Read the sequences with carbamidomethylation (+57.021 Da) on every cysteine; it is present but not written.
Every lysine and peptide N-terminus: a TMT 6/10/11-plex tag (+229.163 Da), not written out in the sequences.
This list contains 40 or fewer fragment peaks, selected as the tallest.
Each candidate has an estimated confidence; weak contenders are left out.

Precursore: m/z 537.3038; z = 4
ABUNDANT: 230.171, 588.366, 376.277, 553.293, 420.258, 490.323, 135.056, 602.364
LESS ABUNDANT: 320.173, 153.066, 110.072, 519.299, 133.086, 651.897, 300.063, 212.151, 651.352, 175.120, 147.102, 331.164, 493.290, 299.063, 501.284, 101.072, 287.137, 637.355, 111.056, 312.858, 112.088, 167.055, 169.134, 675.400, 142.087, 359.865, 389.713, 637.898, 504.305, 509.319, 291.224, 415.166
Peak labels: {"y1": 376.28, "y2": 490.32, "y4": 675.40, "b7++": 553.29, "b9++": 651.35, "b5-H3PO4++": 420.26, "b7-H3PO4++": 504.31, "b9-H3PO4++": 602.36, "b10-H3PO4++": 651.90, "immonium Q": 101.07, "immonium R-NH3": 112.09, "whole tag": 230.17}
Best hit: RREVS(ph)PAPVVAGQNK
Chance of being right: 99%
Chemical formula: C84[13C]8H159N26[15N]2O28P; Theoretical neutral mass: 2145.1825 Da; Mass error: +1.7 ppm; Intensity explained: 40%; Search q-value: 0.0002; From protein: Signal-induced proliferation-associated 1-like protein 3 (Sipa1l3, G3X9J0); Protein positions: 1354-1368; Species: Mus musculus; Order not shown by the fragments: R1-A7, P8-V9, V10-A11, G12-Q13

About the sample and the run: Source species: Mus musculus. Experimental condition: method: TMT labelled, phosphopeptide enrichment, LC-MS/MS. The digest was prepared with trypsin. Method used for fragmentation: HCD.